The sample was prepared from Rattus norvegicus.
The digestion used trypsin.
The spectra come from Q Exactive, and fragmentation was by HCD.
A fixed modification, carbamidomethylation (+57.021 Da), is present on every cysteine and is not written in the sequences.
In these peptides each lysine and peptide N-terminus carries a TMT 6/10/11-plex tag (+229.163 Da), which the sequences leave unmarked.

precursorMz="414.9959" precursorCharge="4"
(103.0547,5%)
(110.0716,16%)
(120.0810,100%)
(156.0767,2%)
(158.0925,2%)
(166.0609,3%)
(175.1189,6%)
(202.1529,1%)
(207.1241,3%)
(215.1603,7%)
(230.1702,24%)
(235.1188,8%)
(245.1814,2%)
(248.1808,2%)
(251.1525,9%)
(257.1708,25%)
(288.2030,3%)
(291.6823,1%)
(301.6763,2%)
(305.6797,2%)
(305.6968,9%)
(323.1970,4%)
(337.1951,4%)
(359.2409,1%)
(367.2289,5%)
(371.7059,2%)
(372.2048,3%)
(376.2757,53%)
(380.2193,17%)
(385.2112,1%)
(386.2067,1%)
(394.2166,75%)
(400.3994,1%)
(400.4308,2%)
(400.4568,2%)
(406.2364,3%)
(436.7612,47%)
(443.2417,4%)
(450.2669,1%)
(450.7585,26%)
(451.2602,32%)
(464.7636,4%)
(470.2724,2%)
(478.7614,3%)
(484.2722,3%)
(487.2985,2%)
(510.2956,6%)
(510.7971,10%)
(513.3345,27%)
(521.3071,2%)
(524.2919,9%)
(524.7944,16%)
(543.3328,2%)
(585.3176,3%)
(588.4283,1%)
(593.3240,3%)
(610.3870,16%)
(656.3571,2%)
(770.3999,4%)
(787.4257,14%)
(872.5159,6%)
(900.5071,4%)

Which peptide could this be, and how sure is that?
RDTANLFPHK
Confidence: 99%

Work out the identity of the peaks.
m/z 120.0810: imm. F
m/z 394.2166: b5^2+
m/z 376.2757: y1
m/z 513.3345: y2
m/z 450.7585: b6^2+
m/z 257.1708: y2^2+
m/z 230.1702: whole tag
m/z 610.3870: y3
m/z 110.0716: imm. H
m/z 787.4257: b5
m/z 305.6968: y3^2+
m/z 524.2919: b7^2+
m/z 251.1525: b2^2+
m/z 235.1188: int. PH
m/z 872.5159: a6
m/z 900.5071: b6
m/z 770.3999: b5-17
m/z 337.1951: b4^2+
m/z 484.2722: b2-17
m/z 207.1241: int. PH-28
m/z 585.3176: b3-17
m/z 301.6763: b3^2+
m/z 656.3571: b4-17
m/z 385.2112: b5-18^2+